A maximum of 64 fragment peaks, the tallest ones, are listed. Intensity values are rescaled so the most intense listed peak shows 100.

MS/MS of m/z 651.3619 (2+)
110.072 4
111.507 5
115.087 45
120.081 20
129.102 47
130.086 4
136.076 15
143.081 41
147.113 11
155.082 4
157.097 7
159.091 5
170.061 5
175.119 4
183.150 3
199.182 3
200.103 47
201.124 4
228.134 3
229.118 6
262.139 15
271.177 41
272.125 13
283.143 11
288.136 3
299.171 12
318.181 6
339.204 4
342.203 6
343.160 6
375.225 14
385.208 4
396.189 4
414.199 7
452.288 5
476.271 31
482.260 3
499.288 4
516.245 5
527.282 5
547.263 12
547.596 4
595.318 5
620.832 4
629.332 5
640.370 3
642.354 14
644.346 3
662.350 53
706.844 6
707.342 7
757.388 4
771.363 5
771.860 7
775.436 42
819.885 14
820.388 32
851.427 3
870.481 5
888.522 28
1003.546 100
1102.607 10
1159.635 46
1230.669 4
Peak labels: 1003.546 y8+ | 662.350 y5+ | 129.102 y1-H2O+ | 200.103 b3+ | 1159.635 y10+ | 115.087 a2+ | 775.436 y6+ | 143.081 b2+ | 271.177 a4+ | 476.271 y4+ | 888.522 y7+ | 262.139 y2+ | 642.354 prec-H2O++ | 375.225 y3+ | 272.125 int. GVD | 299.171 b4+ | 147.113 y1+ | 1102.607 y9+ | 414.199 b5+ | 157.097 int. GV | 342.203 int. DLL | 343.160 int. AGVD | 229.118 int. DL | 159.091 imm(W) | 516.245 int. WTLD | 527.282 b6+ | 385.208 int. GVDL | 130.086 y1-NH3+ | 396.189 b5-H2O+ | 499.288 a6+ | 1230.669 y11+ | 201.124 int. DL-CO | 288.136 int. WT | 644.346 y5-H2O+ | 228.134 int. AGV | 640.370 b7+
Shortlist:
- AAGVDLLWTLDK | near certain, 99%
PTMs: none | Chemical formula: C60H96N14O18 | Matched intensity: 77% | Residues whose order the peaks leave open: none

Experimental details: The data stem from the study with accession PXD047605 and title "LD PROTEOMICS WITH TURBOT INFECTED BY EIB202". The biological material was derived from Scophthalmus maximus. Recorded for this sample: material: liver lipid droplets; time: 48 hours post-injection; treatment: PBS injection (control). Protease for the digest: trypsin. Acquisition details: instrument Q Exactive HF, fragmentation HCD.